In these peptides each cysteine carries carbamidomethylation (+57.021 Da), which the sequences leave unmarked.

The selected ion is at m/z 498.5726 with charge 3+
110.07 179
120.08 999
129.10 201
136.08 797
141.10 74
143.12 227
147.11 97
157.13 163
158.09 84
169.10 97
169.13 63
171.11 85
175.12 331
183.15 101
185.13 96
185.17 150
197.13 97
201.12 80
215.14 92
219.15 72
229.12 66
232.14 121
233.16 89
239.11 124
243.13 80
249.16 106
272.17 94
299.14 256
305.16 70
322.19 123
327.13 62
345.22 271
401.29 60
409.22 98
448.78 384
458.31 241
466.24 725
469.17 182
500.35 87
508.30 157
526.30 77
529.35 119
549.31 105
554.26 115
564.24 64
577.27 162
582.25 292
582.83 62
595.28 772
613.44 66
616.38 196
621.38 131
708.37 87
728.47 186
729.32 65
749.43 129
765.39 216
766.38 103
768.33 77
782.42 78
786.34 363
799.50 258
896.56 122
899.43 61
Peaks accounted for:
* 175.12 = y1
* 322.19 = y2
* 409.22 = y3
* 466.24 = y4
* 595.28 = y5
* 708.37 = y6
* 765.39 = y7
* 239.11 = b2
* 469.17 = b4
* 582.25 = b5
* 729.32 = b6
* 786.34 = b7
* 899.43 = b8
* 158.09 = y1-NH3
* 305.16 = y2-NH3
* 577.27 = y5-H2O
* 564.24 = b5-H2O
* 768.33 = b7-H2O
* 554.26 = a5
* 143.12 = internal GL-CO
* 171.11 = internal GL
* 201.12 = internal DL-CO
* 215.14 = internal LE-CO
* 229.12 = internal DL
* 243.13 = internal LE
* 110.07 = H immonium
* 120.08 = F immonium
Peptide call: THDDLFGLEGSFR
Confidence: 99%
Modified residues: none | Precursor error: +0.9 ppm | Matched intensity: 51% | Bond coverage: 10 of 12 | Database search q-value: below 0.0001 | Protein match: CRAL-TRIO domain-containing protein (100122839, A0A7M7G9B5) | Residues: 289-301 | Organism: Nasonia vitripennis | Observed mass: 1492.696 Da

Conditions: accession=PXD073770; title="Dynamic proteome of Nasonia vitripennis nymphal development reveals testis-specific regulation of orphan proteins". Sample from Nasonia vitripennis. Proteolysis: trypsin. The data come from Q Exactive HF.